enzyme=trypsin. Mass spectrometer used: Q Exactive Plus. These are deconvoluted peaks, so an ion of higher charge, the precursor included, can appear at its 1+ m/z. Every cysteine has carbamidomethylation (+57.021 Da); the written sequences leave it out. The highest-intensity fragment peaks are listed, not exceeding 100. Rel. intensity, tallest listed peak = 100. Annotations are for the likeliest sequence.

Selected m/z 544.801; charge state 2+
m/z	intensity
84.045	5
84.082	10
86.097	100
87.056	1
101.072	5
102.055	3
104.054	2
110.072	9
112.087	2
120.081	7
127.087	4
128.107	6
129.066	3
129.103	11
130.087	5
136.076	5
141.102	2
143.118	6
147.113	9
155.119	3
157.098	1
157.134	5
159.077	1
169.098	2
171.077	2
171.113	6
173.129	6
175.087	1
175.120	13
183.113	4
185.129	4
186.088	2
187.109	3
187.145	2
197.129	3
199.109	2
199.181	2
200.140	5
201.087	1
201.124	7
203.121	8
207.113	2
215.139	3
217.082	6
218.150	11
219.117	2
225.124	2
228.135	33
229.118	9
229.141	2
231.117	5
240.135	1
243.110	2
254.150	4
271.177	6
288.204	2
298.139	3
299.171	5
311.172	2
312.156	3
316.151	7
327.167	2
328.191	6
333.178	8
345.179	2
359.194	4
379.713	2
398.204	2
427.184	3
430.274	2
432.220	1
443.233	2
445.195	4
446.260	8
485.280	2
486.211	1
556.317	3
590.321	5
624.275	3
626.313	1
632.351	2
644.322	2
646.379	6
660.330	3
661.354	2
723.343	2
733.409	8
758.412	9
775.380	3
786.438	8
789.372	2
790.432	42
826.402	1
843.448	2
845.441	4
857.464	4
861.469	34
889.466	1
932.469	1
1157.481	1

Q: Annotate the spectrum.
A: 84.082 = imm(K-NH3), 86.097 = imm(L/I), 87.056 = a2, 101.072 = int(AG-CO), 129.066 = int(AG), 129.103 = y1-H2O, 130.087 = y1-NH3, 143.118 = int(GL-CO), 147.113 = y1, 157.134 = int(LA-CO), 171.113 = int(GL), 185.129 = int(LA), 200.140 = a3, 201.124 = y2-NH3, 218.150 = y2, 228.135 = b3, 229.118 = int(LD), 271.177 = a4, 299.171 = b4, 316.151 = y3-NH3, 333.178 = y3, 345.179 = int(GSTV), 446.260 = y4, 646.379 = y6, 733.409 = y7, 790.432 = y8, 861.469 = y9

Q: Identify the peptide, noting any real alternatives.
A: GGLAGSTVLDAK 99%

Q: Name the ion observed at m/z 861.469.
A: The peak at m/z 861.469 is the ion y9, which here means the last 9 residues (AGSTVLDAK), charge 1+.